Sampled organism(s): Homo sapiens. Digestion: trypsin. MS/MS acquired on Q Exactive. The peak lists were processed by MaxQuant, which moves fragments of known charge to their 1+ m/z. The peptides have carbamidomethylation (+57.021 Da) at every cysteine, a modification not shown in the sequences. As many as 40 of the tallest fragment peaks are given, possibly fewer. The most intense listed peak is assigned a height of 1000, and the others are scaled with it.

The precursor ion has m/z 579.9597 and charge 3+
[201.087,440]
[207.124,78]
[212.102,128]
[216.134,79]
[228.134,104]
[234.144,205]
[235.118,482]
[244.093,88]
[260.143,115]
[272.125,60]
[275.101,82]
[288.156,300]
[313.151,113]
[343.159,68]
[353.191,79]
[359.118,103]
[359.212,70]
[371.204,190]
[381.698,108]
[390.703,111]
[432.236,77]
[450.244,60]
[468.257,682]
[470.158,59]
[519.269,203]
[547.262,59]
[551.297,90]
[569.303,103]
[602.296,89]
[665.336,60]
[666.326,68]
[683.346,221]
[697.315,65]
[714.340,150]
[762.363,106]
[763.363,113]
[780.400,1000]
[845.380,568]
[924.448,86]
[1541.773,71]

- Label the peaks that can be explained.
  y_2 +SK	234.144
y_3 +H	371.204
y_4 +P	468.257
y_5 +T	569.303
y_6 +N	683.346
y_7 +P	780.400
y_7²⁺	390.703
b_2 +MK	260.143
b_3 +V	359.212
b_5 +QD	602.296
b_7 +QD	845.380
y_2-H2O	216.134
y_3-H2O	353.191
y_4-H2O	450.244
y_5-H2O	551.297
y_6-H2O	665.336
y_6-NH3	666.326
y_7-H2O²⁺	381.698
PH-CO internal	207.124
PN internal	212.102
VQ internal	228.134
PH internal	235.118
QD internal	244.093
PNT internal	313.151
VQD internal	343.159
DQD internal	359.118
PNTPH internal	547.262

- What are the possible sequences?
  - MKVQDQDLPNTPHSK: 99%

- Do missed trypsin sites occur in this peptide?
  1, namely after K2.